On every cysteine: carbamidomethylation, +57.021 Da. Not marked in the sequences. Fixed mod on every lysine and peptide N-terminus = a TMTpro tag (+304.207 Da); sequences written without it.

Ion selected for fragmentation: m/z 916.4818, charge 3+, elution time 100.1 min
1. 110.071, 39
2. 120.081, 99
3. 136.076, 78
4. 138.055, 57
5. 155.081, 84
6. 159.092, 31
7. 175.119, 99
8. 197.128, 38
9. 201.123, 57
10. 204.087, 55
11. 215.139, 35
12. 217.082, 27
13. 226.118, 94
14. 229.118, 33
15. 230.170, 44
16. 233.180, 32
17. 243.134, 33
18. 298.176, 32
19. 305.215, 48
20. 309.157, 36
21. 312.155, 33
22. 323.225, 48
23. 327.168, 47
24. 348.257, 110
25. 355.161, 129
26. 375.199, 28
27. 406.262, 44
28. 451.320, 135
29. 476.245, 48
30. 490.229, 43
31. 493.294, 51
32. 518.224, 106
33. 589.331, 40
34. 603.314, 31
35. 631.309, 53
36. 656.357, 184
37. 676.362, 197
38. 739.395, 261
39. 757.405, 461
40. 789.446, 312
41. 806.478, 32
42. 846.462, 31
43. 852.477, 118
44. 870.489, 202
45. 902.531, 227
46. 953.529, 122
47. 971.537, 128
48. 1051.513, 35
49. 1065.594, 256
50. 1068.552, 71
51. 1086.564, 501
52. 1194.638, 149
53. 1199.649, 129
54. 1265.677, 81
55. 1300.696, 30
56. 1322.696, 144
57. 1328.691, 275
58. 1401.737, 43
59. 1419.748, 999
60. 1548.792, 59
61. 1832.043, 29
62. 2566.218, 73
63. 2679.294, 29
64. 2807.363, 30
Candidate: TSYTLTDLEPGAEYIISITAER
Match confidence: 0.99
PTMs: only the fixed ones | Calculated mass: 2746.4237 Da | Precursor error: -0.1 ppm | Species: Rattus norvegicus | Residues the ladder does not order: A20-E21
Labelled peaks: 136.076 -> immonium Y; 155.081 -> internal-PG; 175.119 -> y(1); 197.128 -> internal-TL-H2O; 201.123 -> internal-IS; 215.139 -> internal-TL; 217.082 -> internal-TD; 226.118 -> internal-PGA; 229.118 -> internal-DL; 243.134 -> internal-LE; 305.215 -> whole tag; 355.161 -> internal-EPGA; 375.199 -> y(3); 406.262 -> b(1); 476.245 -> y(4); 493.294 -> b(2); 518.224 -> internal-PGAEY; 589.331 -> y(5); 631.309 -> internal-PGAEYI; 656.357 -> b(3); 676.362 -> y(6); 739.395 -> b(4)-H2O; 757.405 -> b(4); 789.446 -> y(7); 852.477 -> b(5)-H2O; 870.489 -> b(5); 902.531 -> y(8); 953.529 -> b(6)-H2O; 971.537 -> b(6); 1065.594 -> y(9); 1068.552 -> b(7)-H2O; 1086.564 -> b(7); 1194.638 -> y(10); 1199.649 -> b(8); 1265.677 -> y(11); 1300.696 -> a(9); 1322.696 -> y(12); 1328.691 -> b(9); 1401.737 -> y(13)-H2O; 1419.748 -> y(13); 1548.792 -> y(14)

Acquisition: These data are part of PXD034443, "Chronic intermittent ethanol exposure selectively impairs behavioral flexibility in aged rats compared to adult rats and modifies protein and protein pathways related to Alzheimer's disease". The sample was obtained from Rattus norvegicus. Recorded for this sample: material: hippocampus; time: aged (70 weeks old at start); tmt mix: ethanol gavage and water gavage rats; fraction: 21. The proteins had been digested by trypsin. These spectra were measured on Q Exactive HF.